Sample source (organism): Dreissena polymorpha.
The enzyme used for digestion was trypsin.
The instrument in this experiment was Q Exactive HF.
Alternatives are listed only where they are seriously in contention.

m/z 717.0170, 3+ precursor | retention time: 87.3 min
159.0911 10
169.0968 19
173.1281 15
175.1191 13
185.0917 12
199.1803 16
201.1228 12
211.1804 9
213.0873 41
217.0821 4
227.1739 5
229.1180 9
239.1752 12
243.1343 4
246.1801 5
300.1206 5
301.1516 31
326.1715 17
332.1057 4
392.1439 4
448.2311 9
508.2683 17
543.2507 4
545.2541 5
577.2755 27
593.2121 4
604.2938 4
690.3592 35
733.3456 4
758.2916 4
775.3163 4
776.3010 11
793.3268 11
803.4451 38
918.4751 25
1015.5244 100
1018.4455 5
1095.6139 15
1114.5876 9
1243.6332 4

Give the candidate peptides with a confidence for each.
SLNC[Carbamidomethyl]GNFLEVPDIIEC[Carbamidomethyl]LR
ID confidence: 99%

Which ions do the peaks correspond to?
mz,ion
175.1191,y1
448.2311,y3
577.2755,y4
690.3592,y5
803.4451,y6
918.4751,y7
1015.5244,y8
508.2683,y8^2
1114.5876,y9
1243.6332,y10
201.1228,b2
793.3268,b7
775.3163,b7-H2O
776.3010,b7-NH3
173.1281,a2
185.0917,PD-CO internal
199.1803,II-CO internal
213.0873,PD internal
227.1739,II internal
229.1180,EV internal
243.1343,LE internal
326.1715,EVP internal

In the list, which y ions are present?
y1, y3, y4, y5, y6, y7, y8, y9 and y10.

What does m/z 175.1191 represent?
Peak m/z 175.1191 -> y1: the last residue (R), charge 1+.

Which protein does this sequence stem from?
Carboxylic ester hydrolase (DPMN_140270, A0A9D4G7A5), residues 283 to 300.

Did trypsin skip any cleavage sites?
None present.